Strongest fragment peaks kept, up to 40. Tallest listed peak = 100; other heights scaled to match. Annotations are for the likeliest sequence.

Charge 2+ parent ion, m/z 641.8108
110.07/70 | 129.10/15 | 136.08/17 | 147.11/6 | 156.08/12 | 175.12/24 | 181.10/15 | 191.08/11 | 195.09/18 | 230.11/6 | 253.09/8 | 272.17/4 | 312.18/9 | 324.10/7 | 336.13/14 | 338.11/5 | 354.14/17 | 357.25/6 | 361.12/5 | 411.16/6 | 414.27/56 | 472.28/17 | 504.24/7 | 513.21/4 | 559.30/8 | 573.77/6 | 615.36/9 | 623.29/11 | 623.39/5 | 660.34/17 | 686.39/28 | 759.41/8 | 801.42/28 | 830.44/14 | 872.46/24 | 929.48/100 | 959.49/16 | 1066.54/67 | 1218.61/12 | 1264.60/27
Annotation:
- y1, 175.12
- y6, 615.36
- y7, 686.39
- y8, 801.42
- y9, 872.46
- y10, 929.48
- y11, 1066.54
- b3, 354.14
- b4, 411.16
- b3-H2O, 336.13
- internal HG, 195.09
- internal DH, 253.09
- imm H, 110.07
Peptide call: TDHGADAANALAR 99%
Modified residues: none
Chemical formula: C51H83N19O20
Calculated monoisotopic mass: 1281.6062 Da
Error: +0.7 ppm
Bond coverage: 7 of 12
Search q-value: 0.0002
Organism: Streptomyces rimosus
Residues whose order the peaks leave open: T1-D2, A8-A12

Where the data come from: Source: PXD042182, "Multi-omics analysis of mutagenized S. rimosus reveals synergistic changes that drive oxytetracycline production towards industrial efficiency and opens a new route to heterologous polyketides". Sample from Streptomyces rimosus subsp. rimosus. Multi-omics comparison of wild-type Streptomyces rimosus with a classical-mutagenesis oxytetracycline hyperproducer, and a derivative in which the oxytetracycline cluster was deleted, grown in mannitol minimal medium. Label-free proteomes were taken during the oxytetracycline production phase (24 h) in biological triplicates. The runs here are MaxQuant peak-list partitions that each contain spectra from all samples. Conditions of this sample: material: cells. Protease for the digest: trypsin. Instrument for these spectra: Q Exactive HF. Processing: isotope clusters collapsed and converted to charge 1; other peaks left as measured.